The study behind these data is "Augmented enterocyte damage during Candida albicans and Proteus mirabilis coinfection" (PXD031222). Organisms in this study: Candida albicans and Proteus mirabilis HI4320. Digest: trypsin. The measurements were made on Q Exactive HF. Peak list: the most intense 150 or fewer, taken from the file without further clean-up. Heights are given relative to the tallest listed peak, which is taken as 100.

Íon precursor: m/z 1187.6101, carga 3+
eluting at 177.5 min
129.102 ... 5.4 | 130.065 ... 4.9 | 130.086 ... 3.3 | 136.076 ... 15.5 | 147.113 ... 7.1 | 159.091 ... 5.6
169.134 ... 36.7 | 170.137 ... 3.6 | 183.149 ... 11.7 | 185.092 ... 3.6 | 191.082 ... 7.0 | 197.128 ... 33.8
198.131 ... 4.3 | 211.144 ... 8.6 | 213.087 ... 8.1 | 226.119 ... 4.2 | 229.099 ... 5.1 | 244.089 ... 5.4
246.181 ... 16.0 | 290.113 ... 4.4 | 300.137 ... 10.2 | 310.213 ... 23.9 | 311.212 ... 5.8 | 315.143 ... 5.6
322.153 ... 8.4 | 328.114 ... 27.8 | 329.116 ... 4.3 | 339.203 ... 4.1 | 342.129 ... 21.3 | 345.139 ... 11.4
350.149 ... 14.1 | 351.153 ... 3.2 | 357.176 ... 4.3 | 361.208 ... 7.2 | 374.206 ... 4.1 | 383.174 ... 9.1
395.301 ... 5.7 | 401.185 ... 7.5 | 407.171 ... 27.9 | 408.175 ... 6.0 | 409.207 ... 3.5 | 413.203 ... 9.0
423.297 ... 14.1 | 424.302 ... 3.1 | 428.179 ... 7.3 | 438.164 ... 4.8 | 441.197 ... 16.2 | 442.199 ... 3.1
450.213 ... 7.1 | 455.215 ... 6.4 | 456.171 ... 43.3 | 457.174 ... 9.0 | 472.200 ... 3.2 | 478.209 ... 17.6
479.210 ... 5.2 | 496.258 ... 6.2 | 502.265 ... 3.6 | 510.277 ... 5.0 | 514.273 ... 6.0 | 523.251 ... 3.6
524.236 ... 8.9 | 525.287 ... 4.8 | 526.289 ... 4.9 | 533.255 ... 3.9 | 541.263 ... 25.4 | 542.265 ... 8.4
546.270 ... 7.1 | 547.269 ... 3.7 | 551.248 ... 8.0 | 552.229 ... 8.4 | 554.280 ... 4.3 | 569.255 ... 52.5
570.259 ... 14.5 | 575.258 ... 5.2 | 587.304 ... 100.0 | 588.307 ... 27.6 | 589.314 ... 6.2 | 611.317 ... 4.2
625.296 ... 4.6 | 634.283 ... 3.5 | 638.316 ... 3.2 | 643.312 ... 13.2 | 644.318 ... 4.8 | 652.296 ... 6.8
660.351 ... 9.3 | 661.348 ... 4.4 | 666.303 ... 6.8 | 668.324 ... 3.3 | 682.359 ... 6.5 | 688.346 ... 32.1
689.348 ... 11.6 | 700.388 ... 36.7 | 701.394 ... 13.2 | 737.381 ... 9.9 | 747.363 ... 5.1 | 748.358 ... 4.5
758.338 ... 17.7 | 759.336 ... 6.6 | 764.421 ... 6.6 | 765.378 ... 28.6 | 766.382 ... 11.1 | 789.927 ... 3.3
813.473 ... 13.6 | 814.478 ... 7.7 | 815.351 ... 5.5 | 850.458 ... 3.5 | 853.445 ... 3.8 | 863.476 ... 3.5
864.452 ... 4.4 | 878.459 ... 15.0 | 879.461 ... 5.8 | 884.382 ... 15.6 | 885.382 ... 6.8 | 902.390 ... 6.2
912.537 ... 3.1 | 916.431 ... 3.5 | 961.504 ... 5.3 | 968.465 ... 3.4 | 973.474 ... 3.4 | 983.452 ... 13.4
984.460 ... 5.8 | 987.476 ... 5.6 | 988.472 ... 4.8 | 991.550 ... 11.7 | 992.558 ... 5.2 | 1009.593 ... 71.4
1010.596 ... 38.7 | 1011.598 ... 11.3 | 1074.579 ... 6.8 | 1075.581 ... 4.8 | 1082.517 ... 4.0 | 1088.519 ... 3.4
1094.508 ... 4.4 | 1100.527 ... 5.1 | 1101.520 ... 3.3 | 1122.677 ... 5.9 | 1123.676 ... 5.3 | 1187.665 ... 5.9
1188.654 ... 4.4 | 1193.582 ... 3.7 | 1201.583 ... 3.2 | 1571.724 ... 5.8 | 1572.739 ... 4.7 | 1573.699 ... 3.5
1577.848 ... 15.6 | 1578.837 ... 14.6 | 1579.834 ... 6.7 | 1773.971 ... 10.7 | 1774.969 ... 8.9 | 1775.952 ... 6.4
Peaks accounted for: 147.113 [y1], 246.181 [y2], 361.208 [y3], 587.304 [y5], 700.388 [y6], 813.473 [y7], 912.537 [y8], 1009.593 [y9], 1122.677 [y10], 1577.848 [y14], 1773.971 [y16], 350.149 [b2], 407.171 [b3], 478.209 [b4], 575.258 [b5], 688.346 [b6], 916.431 [b8], 987.476 [b9], 1088.519 [b10], 129.102 [y1-H2O], 130.086 [y1-NH3], 1571.724 [b15-H2O], 322.153 [a2], 450.213 [a4], 547.269 [a5], 660.351 [a6], 226.119 [int GAP], 300.137 [int PMA], 310.213 [int LPV], 315.143 [int WGA], 328.114 [int PDD], 339.203 [int QLP], 342.129 [int PED], 357.176 [int DQL], 401.185 [int PMAT], 409.207 [int PVPD], 423.297 [int LPVI], 441.197 [int PEDV], 455.215 [int LPED], 456.171 [int PDDQ], 510.277 [int PIPMA], 514.273 [int PMATL], 524.236 [int PVPDD], 569.255 [int PDDQL], 643.312 [int PMATLE], 652.296 [int PVPDDQ], 136.076 [immonium Y], 159.091 [immonium W], 311.212 [int LPV isotope], 329.116 [int PDD isotope], 351.153 [b2 isotope], 408.175 [b3 isotope], 424.302 [int LPVI isotope], 442.199 [int PEDV isotope], 457.174 [int PDDQ isotope], 479.210 [b4 isotope], 570.259 [int PDDQL isotope], 588.307 [y5 isotope], 589.314 [y5 2nd isotope], 644.318 [int PMATLE isotope], 661.348 [a6 isotope], 689.348 [b6 isotope], 701.394 [y6 isotope], 814.478 [y7 isotope], 988.472 [b9 isotope], 1010.596 [y9 isotope], 1011.598 [y9 2nd isotope], 1123.676 [y10 isotope], 1572.739 [b15-H2O isotope], 1774.969 [y16 isotope]
What it could be:
- YWGAPIPMATLEDGSVVPVPDDQLPVILPEDVK: firm, 99%
Modified residues: none; Calculated mass: 3559.8160 Da; Protein: Leucine--tRNA ligase (leuS, B4EV14); Protein positions: 427-459